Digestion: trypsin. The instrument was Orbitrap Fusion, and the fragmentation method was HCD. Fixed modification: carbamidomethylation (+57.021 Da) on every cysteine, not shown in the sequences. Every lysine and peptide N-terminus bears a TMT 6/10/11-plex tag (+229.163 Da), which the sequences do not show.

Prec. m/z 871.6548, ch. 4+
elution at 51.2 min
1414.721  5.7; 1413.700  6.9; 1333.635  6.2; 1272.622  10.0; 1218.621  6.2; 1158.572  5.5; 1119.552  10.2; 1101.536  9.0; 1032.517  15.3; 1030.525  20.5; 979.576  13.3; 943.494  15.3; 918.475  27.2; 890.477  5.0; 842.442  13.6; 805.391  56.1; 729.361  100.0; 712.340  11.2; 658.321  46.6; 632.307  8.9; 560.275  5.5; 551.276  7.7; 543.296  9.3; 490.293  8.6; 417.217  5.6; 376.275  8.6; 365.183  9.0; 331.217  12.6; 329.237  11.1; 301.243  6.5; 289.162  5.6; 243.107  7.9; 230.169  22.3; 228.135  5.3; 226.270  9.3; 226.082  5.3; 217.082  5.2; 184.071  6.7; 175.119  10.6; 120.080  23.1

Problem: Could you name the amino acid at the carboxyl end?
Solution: Arginine (R)

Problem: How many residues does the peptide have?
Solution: 29 residues.

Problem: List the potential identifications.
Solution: TPDDFLNSVDEM[+15.9949]DTGDTINQSTLPSQQNR (prob. 0.99)

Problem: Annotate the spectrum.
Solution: 729.36 [y6] | 805.39 [b5] | 658.32 [b4] | 918.48 [b6] | 120.08 [imm(F)] | 230.17 [intact tag] | 1030.53 [y9] | 943.49 [y8] | 1032.52 [b7] | 842.44 [y7] | 331.22 [b1] | 712.34 [y6-NH3] | 175.12 [y1] | 1119.55 [b8] | 1272.62 [y11] | 543.30 [b3] | 365.18 [y6++] | 1101.54 [b8-H2O] | 632.31 [y5] | 243.11 [internal-NQ] | 1333.64 [b10] | 1218.62 [b9] | 417.22 [y3] | 289.16 [y2] | 1158.57 [y10] | 228.14 [internal-LN] | 217.08 [internal-DT] | 890.48 [a6]

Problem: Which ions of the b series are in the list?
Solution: b1, b3, b4, b5, b6, b7, b8, b9 and b10.

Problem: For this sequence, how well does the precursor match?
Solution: Theoretical m/z = 871.6559, thus error = -1.3 ppm.

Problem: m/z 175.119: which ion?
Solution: It is y1 at m/z 175.119: the last residue (R), charge 1+.

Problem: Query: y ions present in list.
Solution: y1, y2, y3, y5, y6, y7, y8, y9, y10 and y11.